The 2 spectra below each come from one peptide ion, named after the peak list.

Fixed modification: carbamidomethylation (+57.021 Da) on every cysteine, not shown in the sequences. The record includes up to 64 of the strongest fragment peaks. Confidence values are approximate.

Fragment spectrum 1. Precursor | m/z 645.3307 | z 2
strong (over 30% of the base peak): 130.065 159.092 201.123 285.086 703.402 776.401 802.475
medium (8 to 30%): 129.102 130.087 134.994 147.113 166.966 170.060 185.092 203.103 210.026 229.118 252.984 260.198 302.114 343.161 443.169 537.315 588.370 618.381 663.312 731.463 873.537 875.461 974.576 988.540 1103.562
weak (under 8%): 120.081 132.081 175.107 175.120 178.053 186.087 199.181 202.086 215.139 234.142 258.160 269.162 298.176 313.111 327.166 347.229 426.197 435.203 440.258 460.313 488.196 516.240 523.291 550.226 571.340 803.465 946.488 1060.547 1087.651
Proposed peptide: WDWVDQSLIK
ID confidence: 99%
Alternatives: nothing close
Theoretical neutral mass: 1288.6452 Da; Backbone bonds with an ion: 8 of 9
Fragment annotation: 147.11 y1 +K, 260.20 y2 +I, 460.31 y4 +SL, 588.37 y5 +Q, 703.40 y6 +D, 802.48 y7 +V, 988.54 y8 +W, 1103.56 y9 +D, 302.11 b2 +WD, 488.20 b3 +W, 129.10 y1-H2O, 130.09 y1-NH3, 571.34 y5-NH3, 343.16 int VDQ, 159.09 imm(W)

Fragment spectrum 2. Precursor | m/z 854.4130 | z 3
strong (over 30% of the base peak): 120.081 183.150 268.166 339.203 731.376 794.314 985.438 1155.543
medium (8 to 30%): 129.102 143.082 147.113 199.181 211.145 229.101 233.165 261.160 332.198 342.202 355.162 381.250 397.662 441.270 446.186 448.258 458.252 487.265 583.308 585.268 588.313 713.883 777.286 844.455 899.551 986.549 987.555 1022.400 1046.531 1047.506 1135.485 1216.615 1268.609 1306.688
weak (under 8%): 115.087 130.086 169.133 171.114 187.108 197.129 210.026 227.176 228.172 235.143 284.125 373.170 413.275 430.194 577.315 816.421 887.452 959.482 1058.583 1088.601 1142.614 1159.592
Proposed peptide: VYCENQPMLPIGLSDIPGEAMVK
ID confidence: 90%
Alternatives: nothing close
Theoretical neutral mass: 2560.2376 Da; Backbone bonds with an ion: 11 of 22
Fragment annotation: 147.11 y1 +K, 448.26 y4 +AMV, 731.38 y7 +PGE, 844.46 y8 +I, 959.48 y9 +D, 1046.53 y10 +S, 1159.59 y11 +L, 1216.62 y12 +G, 713.88 y14++ +PI, 794.31 b6, 1022.40 b8 +PM, 1135.49 b9 +L, 129.10 y1-H2O, 130.09 y1-NH3, 228.17 y2-H2O, 777.29 b6-NH3, 235.14 a2, 268.17 int PIG, 284.13 int PGE, 355.16 int PGEA, 373.17 int GLSD, 381.25 int LPIG, 583.31 int PIGLSD, 585.27 int PGEAMV

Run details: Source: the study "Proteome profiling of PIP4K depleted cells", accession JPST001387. The origin of the sample is Homo sapiens. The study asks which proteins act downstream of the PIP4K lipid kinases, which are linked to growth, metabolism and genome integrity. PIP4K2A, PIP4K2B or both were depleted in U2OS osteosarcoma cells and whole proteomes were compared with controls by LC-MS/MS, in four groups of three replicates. Experimental condition: strain: U2OS; material: cells. Protease for the digest: trypsin. The instrument was Q Exactive.